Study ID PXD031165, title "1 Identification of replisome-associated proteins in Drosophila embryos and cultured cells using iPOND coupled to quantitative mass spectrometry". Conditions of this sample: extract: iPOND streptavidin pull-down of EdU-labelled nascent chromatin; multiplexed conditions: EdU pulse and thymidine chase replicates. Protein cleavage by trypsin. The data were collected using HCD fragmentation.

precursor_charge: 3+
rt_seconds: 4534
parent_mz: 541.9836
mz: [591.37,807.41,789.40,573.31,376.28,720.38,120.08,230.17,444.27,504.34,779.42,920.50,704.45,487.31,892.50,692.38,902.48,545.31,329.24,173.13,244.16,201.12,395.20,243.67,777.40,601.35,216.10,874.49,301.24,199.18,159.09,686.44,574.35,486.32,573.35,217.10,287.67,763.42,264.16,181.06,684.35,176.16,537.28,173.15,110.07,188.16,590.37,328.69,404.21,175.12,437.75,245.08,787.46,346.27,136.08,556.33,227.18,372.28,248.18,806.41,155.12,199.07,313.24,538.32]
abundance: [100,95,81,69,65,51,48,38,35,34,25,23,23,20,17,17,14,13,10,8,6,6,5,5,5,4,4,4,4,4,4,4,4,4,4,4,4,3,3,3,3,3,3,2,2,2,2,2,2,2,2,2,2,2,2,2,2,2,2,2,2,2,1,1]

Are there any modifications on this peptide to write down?
Yes. Present: a TMT 6/10/11-plex tag on the N-terminus and a TMT 6/10/11-plex tag on K10.

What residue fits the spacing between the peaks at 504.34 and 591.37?
Spacing 87.03 -> serine (S), residue mass 87.03.

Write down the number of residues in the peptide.
Number of residues: 10.

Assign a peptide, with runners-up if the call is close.
(tmt)-VDEFSLLSQK(tmt), 0.99

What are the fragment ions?
120.08 (imm(F)); 173.13 (internal SL-CO); 199.18 (internal LL-CO); 201.12 (internal SL); 216.10 (internal SQ); 227.18 (internal LL); 230.17 (cleaved tag); 244.16 (y2-NH3++); 245.08 (internal DE); 287.67 (y3-NH3++); 301.24 (a1); 329.24 (b1); 376.28 (y1); 444.27 (b2); 486.32 (y2-H2O); 487.31 (y2-NH3); 504.34 (y2); 545.31 (a3); 573.31 (b3); 573.35 (y3-H2O); 574.35 (y3-NH3); 591.37 (y3); 686.44 (y4-H2O); 692.38 (a4); 704.45 (y4); 720.38 (b4); 779.42 (a5); 789.40 (b5-H2O); 807.41 (b5); 892.50 (a6); 902.48 (b6-H2O); 920.50 (b6)

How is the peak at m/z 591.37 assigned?
m/z 591.37, ion y3, the last 3 residues (SQK), charge 1+.